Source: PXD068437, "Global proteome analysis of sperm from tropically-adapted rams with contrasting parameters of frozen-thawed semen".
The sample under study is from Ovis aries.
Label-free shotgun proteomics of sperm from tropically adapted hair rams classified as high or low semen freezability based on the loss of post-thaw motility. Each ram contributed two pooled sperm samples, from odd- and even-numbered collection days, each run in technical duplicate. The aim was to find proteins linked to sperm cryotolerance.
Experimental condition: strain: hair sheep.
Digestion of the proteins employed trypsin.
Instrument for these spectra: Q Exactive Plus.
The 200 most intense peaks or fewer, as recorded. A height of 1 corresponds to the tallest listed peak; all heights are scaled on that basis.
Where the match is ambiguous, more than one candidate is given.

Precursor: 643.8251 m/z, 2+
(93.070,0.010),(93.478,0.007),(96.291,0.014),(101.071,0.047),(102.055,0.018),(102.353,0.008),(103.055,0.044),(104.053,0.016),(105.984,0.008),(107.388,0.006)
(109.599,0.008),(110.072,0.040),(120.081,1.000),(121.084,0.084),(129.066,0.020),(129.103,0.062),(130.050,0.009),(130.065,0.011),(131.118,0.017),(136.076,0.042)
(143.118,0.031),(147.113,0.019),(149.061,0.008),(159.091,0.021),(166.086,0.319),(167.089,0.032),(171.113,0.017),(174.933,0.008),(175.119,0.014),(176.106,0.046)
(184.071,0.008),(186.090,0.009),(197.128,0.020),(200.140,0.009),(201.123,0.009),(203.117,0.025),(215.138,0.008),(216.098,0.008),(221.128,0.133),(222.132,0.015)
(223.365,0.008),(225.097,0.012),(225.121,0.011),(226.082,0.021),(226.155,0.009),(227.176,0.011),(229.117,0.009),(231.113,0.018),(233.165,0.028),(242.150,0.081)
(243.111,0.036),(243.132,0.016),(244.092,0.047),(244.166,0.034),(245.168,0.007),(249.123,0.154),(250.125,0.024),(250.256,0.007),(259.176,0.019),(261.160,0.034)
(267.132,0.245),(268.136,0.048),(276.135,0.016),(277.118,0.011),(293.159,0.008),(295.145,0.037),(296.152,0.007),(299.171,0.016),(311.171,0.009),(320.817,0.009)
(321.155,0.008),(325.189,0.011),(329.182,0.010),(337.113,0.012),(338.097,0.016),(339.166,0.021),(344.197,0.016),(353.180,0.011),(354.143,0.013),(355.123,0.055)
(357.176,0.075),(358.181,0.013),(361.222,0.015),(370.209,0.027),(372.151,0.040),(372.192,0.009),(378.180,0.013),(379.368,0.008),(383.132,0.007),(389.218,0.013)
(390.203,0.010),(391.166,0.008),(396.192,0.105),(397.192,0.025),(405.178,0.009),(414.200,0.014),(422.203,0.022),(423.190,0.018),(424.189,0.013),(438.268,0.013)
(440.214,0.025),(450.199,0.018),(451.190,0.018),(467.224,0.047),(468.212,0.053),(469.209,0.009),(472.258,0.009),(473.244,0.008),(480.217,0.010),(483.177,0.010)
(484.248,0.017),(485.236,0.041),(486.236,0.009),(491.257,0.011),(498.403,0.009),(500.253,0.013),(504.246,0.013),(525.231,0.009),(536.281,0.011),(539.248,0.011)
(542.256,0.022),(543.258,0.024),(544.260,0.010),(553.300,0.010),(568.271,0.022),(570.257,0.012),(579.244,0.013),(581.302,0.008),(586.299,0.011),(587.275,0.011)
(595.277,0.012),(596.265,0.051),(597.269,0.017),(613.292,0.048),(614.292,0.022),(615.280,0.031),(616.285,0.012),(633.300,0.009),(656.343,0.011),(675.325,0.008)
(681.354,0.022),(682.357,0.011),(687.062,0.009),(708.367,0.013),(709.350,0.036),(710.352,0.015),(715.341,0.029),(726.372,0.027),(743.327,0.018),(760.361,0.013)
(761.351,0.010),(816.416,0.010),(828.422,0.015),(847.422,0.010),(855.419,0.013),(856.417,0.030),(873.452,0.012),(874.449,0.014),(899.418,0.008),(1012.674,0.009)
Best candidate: AGLQNELFFTF
P(correct): 0.99
Modifications: none
Formula: C62H87N13O17
Theoretical neutral mass: 1285.6343 Da
Bond coverage: 9 of 10
Termini: one end was not made by the enzyme
Residues the ladder does not order: A1-G2
Peak labels:
166.086 y1
267.132 y2
414.200 y3
129.066 b2
242.150 b3
370.209 b4
484.248 b5
613.292 b6
726.372 b7
873.452 b8
249.123 y2-H2O
396.192 y3-H2O
543.258 y4-H2O
656.343 y5-H2O
899.418 y7-H2O
353.180 b4-NH3
467.224 b5-NH3
595.277 b6-H2O
596.265 b6-NH3
708.367 b7-H2O
709.350 b7-NH3
855.419 b8-H2O
856.417 b8-NH3
101.071 a2
143.118 int GL-CO
171.113 int GL
215.138 int EL-CO
216.098 int NE-CO
225.121 int EL-H2O
226.082 int NE-H2O
233.165 int LF-CO
243.132 int EL
244.092 int NE
261.160 int LF
295.145 int FF
299.171 int GLQ
339.166 int NEL-H2O
354.143 int QNE-H2O
357.176 int NEL
372.151 int QNE
372.192 int ELF-H2O
390.203 int ELF
485.236 int LQNE
504.246 int NELF
102.055 imm(E)
120.081 imm(F)
121.084 imm(F) M+1
167.089 y1 M+1
250.125 y2-H2O M+1
268.136 y2 M+1
358.181 int NEL M+1
397.192 y3-H2O M+1
486.236 int LQNE M+1
544.260 y4-H2O M+1
597.269 b6-NH3 M+1
614.292 b6 M+1
710.352 b7-NH3 M+1